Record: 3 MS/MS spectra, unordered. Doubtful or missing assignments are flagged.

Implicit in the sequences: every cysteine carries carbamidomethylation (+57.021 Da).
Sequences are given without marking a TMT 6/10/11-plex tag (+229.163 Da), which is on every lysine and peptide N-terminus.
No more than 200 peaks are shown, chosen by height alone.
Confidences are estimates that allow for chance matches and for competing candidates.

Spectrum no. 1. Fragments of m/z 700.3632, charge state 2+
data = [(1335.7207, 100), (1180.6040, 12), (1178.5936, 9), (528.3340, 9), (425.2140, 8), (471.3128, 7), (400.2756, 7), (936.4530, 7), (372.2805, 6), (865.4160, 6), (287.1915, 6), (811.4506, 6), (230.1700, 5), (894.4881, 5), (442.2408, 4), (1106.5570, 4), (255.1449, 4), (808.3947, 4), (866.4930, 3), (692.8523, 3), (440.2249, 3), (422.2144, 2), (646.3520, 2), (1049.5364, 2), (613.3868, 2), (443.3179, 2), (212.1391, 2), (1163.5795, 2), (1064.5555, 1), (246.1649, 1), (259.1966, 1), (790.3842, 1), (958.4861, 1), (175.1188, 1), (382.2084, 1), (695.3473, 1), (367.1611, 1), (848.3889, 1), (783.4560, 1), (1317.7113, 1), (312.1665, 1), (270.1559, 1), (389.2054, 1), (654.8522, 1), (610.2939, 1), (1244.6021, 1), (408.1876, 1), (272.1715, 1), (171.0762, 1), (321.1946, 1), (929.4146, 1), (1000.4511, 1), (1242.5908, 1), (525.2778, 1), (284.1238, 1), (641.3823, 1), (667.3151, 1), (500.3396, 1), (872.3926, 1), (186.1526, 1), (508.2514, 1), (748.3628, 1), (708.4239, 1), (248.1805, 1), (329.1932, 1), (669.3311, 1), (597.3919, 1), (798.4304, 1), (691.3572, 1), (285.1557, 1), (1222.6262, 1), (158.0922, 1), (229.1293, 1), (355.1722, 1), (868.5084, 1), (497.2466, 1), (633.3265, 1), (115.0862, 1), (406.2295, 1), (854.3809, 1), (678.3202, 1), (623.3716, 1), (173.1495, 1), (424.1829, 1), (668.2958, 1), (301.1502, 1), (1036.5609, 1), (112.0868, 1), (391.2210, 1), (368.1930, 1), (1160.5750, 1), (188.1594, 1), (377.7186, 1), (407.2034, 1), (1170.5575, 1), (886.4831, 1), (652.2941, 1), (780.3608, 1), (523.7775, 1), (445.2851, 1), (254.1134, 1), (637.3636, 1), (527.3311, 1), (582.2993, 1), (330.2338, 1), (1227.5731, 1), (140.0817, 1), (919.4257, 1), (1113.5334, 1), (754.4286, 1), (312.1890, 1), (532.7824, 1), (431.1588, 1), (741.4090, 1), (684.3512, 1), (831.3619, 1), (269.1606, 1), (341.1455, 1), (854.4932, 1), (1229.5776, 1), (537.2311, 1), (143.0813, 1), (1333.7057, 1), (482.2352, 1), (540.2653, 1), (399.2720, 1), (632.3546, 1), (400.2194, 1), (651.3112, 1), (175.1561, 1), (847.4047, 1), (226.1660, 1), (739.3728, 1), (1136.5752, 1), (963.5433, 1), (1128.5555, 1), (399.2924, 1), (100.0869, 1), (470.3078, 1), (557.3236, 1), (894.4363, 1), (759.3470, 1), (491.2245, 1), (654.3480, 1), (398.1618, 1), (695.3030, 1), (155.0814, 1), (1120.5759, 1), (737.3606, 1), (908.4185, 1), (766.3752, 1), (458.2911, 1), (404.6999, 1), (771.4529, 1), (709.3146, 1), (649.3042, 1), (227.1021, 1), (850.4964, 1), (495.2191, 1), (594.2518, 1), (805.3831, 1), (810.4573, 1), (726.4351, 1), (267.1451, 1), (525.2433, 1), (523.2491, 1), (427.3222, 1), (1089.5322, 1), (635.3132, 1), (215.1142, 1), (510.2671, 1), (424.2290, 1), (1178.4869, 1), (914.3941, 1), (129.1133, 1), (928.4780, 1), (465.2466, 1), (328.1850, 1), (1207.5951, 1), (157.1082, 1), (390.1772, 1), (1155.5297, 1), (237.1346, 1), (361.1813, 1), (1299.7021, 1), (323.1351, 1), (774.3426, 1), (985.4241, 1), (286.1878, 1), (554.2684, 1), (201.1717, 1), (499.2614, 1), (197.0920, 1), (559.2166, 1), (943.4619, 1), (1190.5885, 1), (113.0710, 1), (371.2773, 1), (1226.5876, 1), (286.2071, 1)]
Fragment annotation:
ion	m/z
y1+	175.1188
y2+	272.1715
y3+	329.1932
y4+	442.2408
y7+	759.3470
y8+	872.3926
y9+	929.4146
y10+	1000.4511
y11+	1113.5334
b1+	287.1915
b2+	400.2756
b3+	471.3128
b4+	528.3340
b5+	641.3823
b6+	754.4286
b7+	811.4506
b8+	958.4861
b10+	1128.5555
y1-H2O+	157.1082
y1-NH3+	158.0922
y2-NH3+	255.1449
y3-NH3+	312.1665
y4-H2O+	424.2290
y4-NH3+	425.2140
y5-CH4SO+	525.2778
y6-CH4SO+	582.2993
y7-CH4SO+	695.3473
y8-CH4SO+	808.3947
y9-CH4SO+	865.4160
y10-CH4SO+	936.4530
y11-CH4SO+	1049.5364
b5-H2O+	623.3716
b8-CH4SO+	894.4881
b10-CH4SO+	1064.5555
b11-H2O+	1207.5951
a1+	259.1966
a2+	372.2805
a3+	443.3179
a4+	500.3396
a5+	613.3868
a6+	726.4351
a7+	783.4560
p-H2O++	691.3572
internal GP(ox)P(ox)	284.1238
internal GP(ox)P(ox)G	341.1455
internal P(ox)P(ox)GM(ox)	431.1588
immonium R-NH3	112.0868
immonium R	129.1133
cleaved tag	230.1700
Proposed sequence: GLAGP(ox)P(ox)GM(ox)P(ox)GPR
Confidence: leaning, 75%

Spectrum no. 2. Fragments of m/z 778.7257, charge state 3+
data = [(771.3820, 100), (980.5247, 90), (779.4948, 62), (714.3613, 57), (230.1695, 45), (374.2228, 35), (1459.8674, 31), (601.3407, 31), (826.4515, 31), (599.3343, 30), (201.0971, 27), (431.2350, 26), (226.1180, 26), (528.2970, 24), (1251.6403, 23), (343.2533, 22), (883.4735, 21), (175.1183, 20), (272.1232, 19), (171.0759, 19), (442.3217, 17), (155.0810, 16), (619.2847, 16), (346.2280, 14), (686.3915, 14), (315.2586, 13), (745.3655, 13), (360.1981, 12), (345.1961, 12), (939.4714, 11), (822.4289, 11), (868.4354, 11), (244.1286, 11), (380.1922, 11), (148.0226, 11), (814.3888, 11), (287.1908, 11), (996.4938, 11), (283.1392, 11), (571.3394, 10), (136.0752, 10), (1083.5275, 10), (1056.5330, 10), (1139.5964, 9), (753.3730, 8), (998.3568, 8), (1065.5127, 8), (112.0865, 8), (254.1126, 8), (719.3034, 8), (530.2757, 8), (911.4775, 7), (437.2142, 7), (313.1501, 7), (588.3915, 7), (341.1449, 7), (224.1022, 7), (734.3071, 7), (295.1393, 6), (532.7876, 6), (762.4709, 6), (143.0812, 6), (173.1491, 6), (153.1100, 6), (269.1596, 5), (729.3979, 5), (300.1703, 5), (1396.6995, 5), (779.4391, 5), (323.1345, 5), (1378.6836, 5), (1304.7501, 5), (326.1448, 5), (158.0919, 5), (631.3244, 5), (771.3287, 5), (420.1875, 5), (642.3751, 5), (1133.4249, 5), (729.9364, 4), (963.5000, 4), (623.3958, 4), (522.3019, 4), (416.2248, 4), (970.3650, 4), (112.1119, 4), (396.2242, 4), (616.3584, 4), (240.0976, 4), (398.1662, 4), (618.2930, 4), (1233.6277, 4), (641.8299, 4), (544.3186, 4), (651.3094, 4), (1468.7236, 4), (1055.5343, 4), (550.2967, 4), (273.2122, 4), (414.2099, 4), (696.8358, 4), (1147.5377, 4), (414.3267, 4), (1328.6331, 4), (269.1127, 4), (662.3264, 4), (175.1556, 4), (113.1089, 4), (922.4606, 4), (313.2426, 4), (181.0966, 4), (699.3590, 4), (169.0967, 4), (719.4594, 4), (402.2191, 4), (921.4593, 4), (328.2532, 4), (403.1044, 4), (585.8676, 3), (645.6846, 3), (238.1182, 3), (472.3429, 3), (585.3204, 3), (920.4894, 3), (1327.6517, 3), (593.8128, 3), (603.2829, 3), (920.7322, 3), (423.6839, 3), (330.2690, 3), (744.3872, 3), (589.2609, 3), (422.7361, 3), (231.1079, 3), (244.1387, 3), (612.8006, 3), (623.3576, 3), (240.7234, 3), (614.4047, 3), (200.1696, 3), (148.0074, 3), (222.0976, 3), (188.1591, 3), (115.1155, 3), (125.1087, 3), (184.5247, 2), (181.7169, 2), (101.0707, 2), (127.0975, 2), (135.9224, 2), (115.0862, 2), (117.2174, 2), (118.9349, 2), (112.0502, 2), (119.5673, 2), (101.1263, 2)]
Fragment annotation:
ion	m/z
y1+	175.1183
y3+	360.1981
y4+	431.2350
y5+	544.3186
y6+	601.3407
y7+	729.3979
y8+	826.4515
y9+	883.4735
y10+	980.5247
y13+	1251.6403
b1+	287.1908
b2+	374.2228
b4+	528.2970
b5+	599.3343
b6+	714.3613
b7+	771.3820
b8+	868.4354
b9+	939.4714
b10+	996.4938
b11+	1083.5275
y1-NH3+	158.0919
y4-NH3+	414.2099
y10-NH3+	963.5000
y13-H2O+	1233.6277
b7-H2O+	753.3730
b9-H2O+	921.4593
b11-H2O+	1065.5127
a2+	346.2280
a5+	571.3394
a9+	911.4775
a11+	1055.5343
internal P(ox)G-CO	143.0812
internal PG	155.0810
internal PA	169.0967
internal P(ox)G	171.0759
internal PQ	226.1180
internal P(ox)GT-H2O	254.1126
internal P(ox)GT	272.1232
internal GPQ	283.1392
internal SPGA	313.1501
internal PGAD	341.1449
internal PGPQ	380.1922
internal PQGI	396.2242
internal PGADG	398.1662
internal PGPQG	437.2142
internal PGPQGI	550.2967
immonium Q	101.0707
immonium R-NH3	112.0865
cleaved tag	230.1695
b9-H2O+ isotope	922.4606
Proposed sequence: GSPGADGPAGSP(ox)GTPGPQGIAGQR
Confidence: leaning, 70%

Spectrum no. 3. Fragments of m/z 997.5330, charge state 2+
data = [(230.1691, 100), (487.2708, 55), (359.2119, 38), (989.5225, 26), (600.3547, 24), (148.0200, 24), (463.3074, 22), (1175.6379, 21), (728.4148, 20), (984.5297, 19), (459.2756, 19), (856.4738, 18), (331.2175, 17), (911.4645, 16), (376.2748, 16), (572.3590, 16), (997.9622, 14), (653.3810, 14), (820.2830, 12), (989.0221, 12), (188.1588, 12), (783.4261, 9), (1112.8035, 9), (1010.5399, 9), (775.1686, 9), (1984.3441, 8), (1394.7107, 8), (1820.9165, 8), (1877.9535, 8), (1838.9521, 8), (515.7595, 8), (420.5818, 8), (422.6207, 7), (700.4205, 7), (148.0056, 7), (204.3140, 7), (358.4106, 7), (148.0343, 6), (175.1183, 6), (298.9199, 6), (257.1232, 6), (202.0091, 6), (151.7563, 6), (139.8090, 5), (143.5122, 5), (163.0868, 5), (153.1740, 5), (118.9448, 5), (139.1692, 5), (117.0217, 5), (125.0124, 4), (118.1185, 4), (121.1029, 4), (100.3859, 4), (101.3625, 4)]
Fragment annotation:
ion	m/z
y1+	376.2748
y2+	463.3074
y3+	653.3810
y5+	911.4645
y6+	1010.5399
y9+	1394.7107
b1+	359.2119
b2+	487.2708
b3+	600.3547
b4+	728.4148
b5+	856.4738
b6+	984.5297
a1+	331.2175
a2+	459.2756
a3+	572.3590
a4+	700.4205
p-NH3++	989.0221
internal QQ	257.1232
cleaved tag	230.1691
p-NH3++ isotope	989.5225
Proposed sequence: EQLQQQVEEW(kyn)SK
Confidence: fairly confident, 90%

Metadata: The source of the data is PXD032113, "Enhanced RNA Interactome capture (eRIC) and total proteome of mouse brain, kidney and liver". Material from Mus musculus was analysed. Ex vivo enhanced RNA interactome capture (eRIC) was used to define the RNA-bound proteomes of mouse brain, kidney and liver, comparing UV-crosslinked organ cryosections with non-crosslinked controls and with the total proteome input. Proteins were digested with trypsin. The peptides were measured on Orbitrap Fusion Lumos.